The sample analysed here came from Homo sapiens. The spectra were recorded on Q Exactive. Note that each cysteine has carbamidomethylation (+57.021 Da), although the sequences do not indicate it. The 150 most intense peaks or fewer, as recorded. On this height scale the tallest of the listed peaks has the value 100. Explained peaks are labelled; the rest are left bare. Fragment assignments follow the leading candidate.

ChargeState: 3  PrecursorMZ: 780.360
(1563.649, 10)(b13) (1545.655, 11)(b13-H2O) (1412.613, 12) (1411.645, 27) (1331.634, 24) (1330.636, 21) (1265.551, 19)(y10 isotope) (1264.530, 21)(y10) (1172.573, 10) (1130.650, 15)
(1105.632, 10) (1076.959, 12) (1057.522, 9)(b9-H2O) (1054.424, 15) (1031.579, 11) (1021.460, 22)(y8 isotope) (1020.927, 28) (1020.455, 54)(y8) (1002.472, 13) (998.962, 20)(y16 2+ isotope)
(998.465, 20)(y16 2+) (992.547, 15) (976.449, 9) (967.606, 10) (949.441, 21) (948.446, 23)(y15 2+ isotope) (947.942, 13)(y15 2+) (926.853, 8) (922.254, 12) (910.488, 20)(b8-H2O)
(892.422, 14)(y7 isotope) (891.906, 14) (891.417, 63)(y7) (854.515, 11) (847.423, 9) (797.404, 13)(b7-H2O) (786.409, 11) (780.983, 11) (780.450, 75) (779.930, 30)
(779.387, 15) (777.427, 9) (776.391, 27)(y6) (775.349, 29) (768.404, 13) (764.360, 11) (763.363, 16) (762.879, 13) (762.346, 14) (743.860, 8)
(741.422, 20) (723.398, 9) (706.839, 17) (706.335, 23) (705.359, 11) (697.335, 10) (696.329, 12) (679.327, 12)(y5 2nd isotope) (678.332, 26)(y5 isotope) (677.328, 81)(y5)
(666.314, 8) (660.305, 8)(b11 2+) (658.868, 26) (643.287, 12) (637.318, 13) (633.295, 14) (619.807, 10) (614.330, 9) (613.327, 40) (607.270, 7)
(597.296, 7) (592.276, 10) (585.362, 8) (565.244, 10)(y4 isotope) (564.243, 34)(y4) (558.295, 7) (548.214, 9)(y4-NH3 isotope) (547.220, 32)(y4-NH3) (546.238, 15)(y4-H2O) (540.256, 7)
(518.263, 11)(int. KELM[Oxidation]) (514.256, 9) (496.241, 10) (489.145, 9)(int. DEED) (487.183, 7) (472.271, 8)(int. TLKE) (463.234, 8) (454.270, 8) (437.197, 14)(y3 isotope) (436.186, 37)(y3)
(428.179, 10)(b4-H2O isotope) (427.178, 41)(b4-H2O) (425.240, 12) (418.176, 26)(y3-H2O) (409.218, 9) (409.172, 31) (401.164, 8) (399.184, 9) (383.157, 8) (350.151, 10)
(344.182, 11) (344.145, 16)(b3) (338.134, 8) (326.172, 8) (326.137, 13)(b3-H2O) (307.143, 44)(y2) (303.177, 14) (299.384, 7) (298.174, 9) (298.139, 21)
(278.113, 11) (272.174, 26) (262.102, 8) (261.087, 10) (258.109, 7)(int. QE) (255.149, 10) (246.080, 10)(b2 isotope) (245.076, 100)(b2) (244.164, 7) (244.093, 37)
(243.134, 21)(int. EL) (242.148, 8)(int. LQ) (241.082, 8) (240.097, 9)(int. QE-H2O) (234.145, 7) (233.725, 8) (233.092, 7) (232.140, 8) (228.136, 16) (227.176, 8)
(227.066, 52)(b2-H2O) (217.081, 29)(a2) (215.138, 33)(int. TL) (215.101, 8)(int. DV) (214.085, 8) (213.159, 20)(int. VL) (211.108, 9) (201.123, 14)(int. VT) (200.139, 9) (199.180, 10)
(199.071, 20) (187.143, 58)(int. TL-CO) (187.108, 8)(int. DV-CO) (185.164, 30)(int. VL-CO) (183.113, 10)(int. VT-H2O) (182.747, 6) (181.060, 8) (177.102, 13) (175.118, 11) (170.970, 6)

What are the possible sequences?
EDVTLKELM[Oxidation]DEEDVLQECK
Certainty: confident, 99%
Lower-ranked matches: -